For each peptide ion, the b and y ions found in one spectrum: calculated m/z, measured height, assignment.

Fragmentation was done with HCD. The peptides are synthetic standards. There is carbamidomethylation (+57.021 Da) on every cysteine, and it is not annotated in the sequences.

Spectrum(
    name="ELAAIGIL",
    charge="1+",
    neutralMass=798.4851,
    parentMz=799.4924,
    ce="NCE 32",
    msms=[
    (243.134, 25, "b2"),
    (245.186, 9, "y2"),
    (302.207, 6, "y3"),
    (314.171, 69, "b3"),
    (385.208, 100, "b4"),
    (415.292, 10, "y4"),
    (498.292, 12, "b5"),
    (555.314, 55, "b6"),
    (557.366, 1, "y6"),
    (668.398, 6, "b7")
]
)

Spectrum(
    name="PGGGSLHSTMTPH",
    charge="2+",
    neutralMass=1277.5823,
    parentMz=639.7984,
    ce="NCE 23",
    msms=[
    (156.077, 29, "y1"),
    (253.130, 100, "y2"),
    (269.124, 4, "b4"),
    (354.177, 10, "y3"),
    (356.156, 5, "b5"),
    (469.241, 8, "b6"),
    (513.737, 6, "b11++"),
    (562.264, 8, "b12++"),
    (562.761, 16, "y11++"),
    (586.265, 8, "y5"),
    (591.272, 25, "y12++"),
    (606.299, 27, "b7"),
    (673.297, 24, "y6"),
    (693.331, 8, "b8"),
    (794.379, 5, "b9"),
    (810.356, 19, "y7"),
    (925.420, 11, "b10"),
    (1026.467, 74, "b11"),
    (1123.520, 9, "b12"),
    (1124.515, 7, "y11")
]
)

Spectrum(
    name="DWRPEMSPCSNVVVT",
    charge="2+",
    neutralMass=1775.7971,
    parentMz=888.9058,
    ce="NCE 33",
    msms=[
    (120.066, 5, "y1"),
    (219.134, 25, "y2"),
    (302.114, 5, "b2"),
    (318.202, 3, "y3"),
    (451.695, 7, "b7++"),
    (458.215, 49, "b3"),
    (500.221, 13, "b8++"),
    (555.267, 2, "b4"),
    (580.237, 22, "b9++"),
    (623.753, 13, "b10++"),
    (680.774, 34, "b11++"),
    (684.310, 17, "b5"),
    (730.308, 97, "b12++"),
    (779.842, 7, "b13++"),
    (815.350, 37, "b6"),
    (829.377, 2, "b14++"),
    (902.383, 100, "b7"),
    (1159.466, 20, "b9"),
    (1246.498, 10, "b10"),
    (1360.541, 26, "b11"),
    (1459.609, 10, "b12"),
    (1558.678, 3, "b13")
]
)

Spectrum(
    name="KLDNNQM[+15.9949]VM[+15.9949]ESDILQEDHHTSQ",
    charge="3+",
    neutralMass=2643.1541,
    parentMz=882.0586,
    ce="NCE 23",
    msms=[
    (147.076, 33, "y1"),
    (234.108, 33, "y2"),
    (547.747, 67, "y9++"),
    (719.303, 100, "b12++"),
    (775.845, 33, "b13++"),
    (853.344, 67, "y7"),
    (981.402, 67, "y8"),
    (1094.486, 67, "y9")
]
)

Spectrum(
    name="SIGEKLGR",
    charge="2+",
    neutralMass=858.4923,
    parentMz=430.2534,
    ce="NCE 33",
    msms=[
    (175.119, 4, "y1"),
    (201.123, 10, "b2"),
    (232.140, 6, "y2"),
    (237.163, 3, "y4++"),
    (258.145, 4, "b3"),
    (330.195, 20, "y6++"),
    (345.224, 12, "y3"),
    (386.737, 7, "y7++"),
    (473.319, 20, "y4"),
    (602.362, 7, "y5"),
    (659.383, 100, "y6"),
    (772.468, 1, "y7")
]
)

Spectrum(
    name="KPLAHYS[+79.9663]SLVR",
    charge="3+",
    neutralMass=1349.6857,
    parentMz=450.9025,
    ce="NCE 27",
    msms=[
    (175.119, 15, "y1"),
    (226.155, 2, "b2"),
    (274.171, 3, "b5++"),
    (339.239, 2, "b3"),
    (355.703, 1, "b6++"),
    (387.271, 2, "y3"),
    (402.686, 4, "y6++"),
    (410.276, 4, "b4"),
    (471.216, 18, "y7++"),
    (474.303, 16, "y4"),
    (506.734, 18, "y8++"),
    (547.335, 13, "b5"),
    (611.803, 100, "y10++"),
    (641.302, 8, "y5"),
    (804.365, 3, "y6"),
    (941.424, 6, "y7"),
    (1012.461, 6, "y8")
]
)

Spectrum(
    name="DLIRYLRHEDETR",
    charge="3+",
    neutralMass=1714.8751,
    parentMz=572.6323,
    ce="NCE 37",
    msms=[
    (175.119, 53, "y1"),
    (229.118, 23, "b2"),
    (276.167, 100, "y2"),
    (342.202, 3, "b3"),
    (393.672, 18, "y6++"),
    (405.209, 36, "y3"),
    (465.780, 19, "b7++"),
    (471.723, 3, "y7++"),
    (498.303, 11, "b4"),
    (520.236, 20, "y4"),
    (528.265, 12, "y8++"),
    (598.830, 26, "b9++"),
    (609.797, 30, "y9++"),
    (649.279, 22, "y5"),
    (656.344, 82, "b10++"),
    (661.367, 4, "b5"),
    (720.865, 35, "b11++"),
    (771.389, 7, "b12++"),
    (774.451, 6, "b6"),
    (786.338, 26, "y6"),
    (930.552, 2, "b7")
]
)

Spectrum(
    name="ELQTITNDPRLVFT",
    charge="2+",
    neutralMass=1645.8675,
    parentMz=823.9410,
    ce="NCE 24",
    msms=[
    (120.066, 2, "y1"),
    (243.134, 6, "b2"),
    (267.134, 27, "y2"),
    (366.202, 1, "y3"),
    (371.193, 21, "b3"),
    (472.240, 21, "b4"),
    (584.801, 1, "b10++"),
    (585.324, 13, "b5"),
    (635.388, 1, "y5"),
    (641.344, 9, "b11++"),
    (686.372, 5, "b6"),
    (690.878, 13, "b12++"),
    (702.878, 13, "y12++"),
    (732.440, 93, "y6"),
    (764.412, 7, "b13++"),
    (847.467, 9, "y7"),
    (915.442, 5, "b8"),
    (961.510, 20, "y8"),
    (1062.558, 100, "y9"),
    (1168.596, 1, "b10"),
    (1175.642, 22, "y10"),
    (1276.690, 27, "y11"),
    (1281.680, 3, "b11"),
    (1380.748, 11, "b12"),
    (1404.748, 3, "y12")
]
)

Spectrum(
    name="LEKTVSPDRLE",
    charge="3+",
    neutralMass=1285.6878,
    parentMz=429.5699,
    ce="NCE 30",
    msms=[
    (148.060, 19, "y1"),
    (243.134, 9, "b2"),
    (261.145, 4, "y2"),
    (315.166, 48, "y5++"),
    (329.692, 2, "b6++"),
    (358.682, 8, "y6++"),
    (371.229, 42, "b3"),
    (417.246, 14, "y3"),
    (472.277, 5, "b4"),
    (513.783, 3, "b9++"),
    (522.788, 12, "y9++"),
    (532.273, 25, "y4"),
    (570.325, 6, "b10++"),
    (571.345, 4, "b5"),
    (587.309, 8, "y10++"),
    (629.325, 100, "y5"),
    (658.377, 3, "b6"),
    (716.357, 27, "y6"),
    (815.426, 10, "y7"),
    (916.473, 13, "y8")
]
)

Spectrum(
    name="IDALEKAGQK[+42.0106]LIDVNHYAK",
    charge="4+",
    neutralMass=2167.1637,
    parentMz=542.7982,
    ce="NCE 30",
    msms=[
    (147.113, 19, "y1"),
    (218.150, 11, "y2"),
    (229.118, 100, "b2"),
    (300.155, 40, "b3"),
    (316.661, 4, "y5++"),
    (366.195, 9, "y6++"),
    (381.213, 16, "y3"),
    (423.709, 14, "y7++"),
    (480.251, 33, "y8++"),
    (518.272, 10, "y4"),
    (536.793, 22, "y9++"),
    (542.970, 39, "y14+++"),
    (548.803, 11, "b10++"),
    (585.984, 19, "y15+++"),
    (605.346, 3, "b11++"),
    (621.846, 12, "y10++"),
    (623.679, 30, "y16+++"),
    (632.315, 25, "y5"),
    (647.358, 87, "y17+++"),
    (685.701, 80, "y18+++"),
    (714.386, 13, "y12++"),
    (731.383, 25, "y6"),
    (749.904, 24, "y13++"),
    (813.952, 26, "y14++"),
    (846.410, 98, "y7"),
    (878.473, 49, "y15++"),
    (926.494, 4, "b9"),
    (935.015, 19, "y16++"),
    (959.495, 82, "y8"),
    (1072.579, 19, "y9"),
    (1096.600, 10, "b10")
]
)